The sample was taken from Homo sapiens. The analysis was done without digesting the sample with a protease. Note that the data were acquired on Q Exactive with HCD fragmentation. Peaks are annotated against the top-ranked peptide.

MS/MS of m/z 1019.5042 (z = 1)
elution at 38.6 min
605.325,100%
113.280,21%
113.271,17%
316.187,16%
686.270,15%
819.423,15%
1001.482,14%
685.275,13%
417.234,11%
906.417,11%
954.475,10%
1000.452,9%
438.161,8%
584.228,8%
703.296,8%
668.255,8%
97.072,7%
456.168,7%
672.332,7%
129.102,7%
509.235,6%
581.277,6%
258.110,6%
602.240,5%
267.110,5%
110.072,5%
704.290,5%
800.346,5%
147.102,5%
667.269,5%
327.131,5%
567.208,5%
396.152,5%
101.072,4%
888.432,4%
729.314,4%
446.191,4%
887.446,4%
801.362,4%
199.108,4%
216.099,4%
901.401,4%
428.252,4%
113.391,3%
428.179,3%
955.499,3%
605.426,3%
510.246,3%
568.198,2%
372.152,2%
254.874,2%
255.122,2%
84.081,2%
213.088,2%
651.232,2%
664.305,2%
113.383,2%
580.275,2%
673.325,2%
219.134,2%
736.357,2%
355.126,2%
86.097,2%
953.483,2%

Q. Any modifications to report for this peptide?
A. Modifications to report: none.

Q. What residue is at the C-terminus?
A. Leucine or isoleucine, symbol L/I.

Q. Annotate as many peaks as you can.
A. immonium L/I at 86.097, y2 at 219.134, y5 at 605.325, b6 at 672.332, y7 at 819.423, prec-H2O at 1001.482

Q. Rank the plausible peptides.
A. AEVDTRESL
Probability: 0.95
Other possibilities: nothing close

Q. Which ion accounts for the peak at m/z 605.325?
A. The ion y5 gives the peak at m/z 605.325; it corresponds to the last 5 residues (TRESL), charge 1+.

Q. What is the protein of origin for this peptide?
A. RNA helicase aquarius (AQR, O60306), residues 357 to 365.